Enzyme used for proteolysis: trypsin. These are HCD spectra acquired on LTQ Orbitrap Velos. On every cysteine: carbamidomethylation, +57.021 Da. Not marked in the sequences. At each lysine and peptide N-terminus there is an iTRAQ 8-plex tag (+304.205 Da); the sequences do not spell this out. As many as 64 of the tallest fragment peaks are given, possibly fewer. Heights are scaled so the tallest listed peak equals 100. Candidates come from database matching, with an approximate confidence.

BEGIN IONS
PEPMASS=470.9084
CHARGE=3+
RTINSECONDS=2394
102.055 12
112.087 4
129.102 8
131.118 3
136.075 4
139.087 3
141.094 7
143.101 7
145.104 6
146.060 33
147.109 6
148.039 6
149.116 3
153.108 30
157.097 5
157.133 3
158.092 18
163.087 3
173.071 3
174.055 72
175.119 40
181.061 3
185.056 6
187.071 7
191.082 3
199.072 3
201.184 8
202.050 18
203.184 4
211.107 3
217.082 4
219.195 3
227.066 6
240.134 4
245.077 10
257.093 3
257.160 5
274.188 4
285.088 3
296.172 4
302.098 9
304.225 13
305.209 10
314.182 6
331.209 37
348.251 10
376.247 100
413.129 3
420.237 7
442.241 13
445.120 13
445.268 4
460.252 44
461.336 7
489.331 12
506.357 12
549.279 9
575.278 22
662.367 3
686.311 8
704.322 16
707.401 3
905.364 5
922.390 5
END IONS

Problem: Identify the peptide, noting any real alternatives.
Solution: ALW[Dioxidation]EDEGVR
Confidence in the match: 0.90

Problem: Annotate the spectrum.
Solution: 175.119 -> y1 +R | 274.188 -> y2 +V | 331.209 -> y3 +G | 460.252 -> y4 +E | 575.278 -> y5 +D | 704.322 -> y6 +E | 922.390 -> y7 +W[Dioxidation] | 376.247 -> b1 +A | 489.331 -> b2 +L | 707.401 -> b3 +W[Dioxidation] | 158.092 -> y1-NH3 | 257.160 -> y2-NH3 | 314.182 -> y3-NH3 | 442.241 -> y4-H2O | 686.311 -> y6-H2O | 905.364 -> y7-NH3 | 348.251 -> a1 | 461.336 -> a2 | 129.102 -> internal-GV-CO | 157.097 -> internal-GV | 187.071 -> internal-EG | 217.082 -> internal-ED-CO | 227.066 -> internal-ED-H2O | 245.077 -> internal-ED | 302.098 -> internal-DEG | 102.055 -> immonium E | 112.087 -> immonium R-NH3 | 305.209 -> tag ion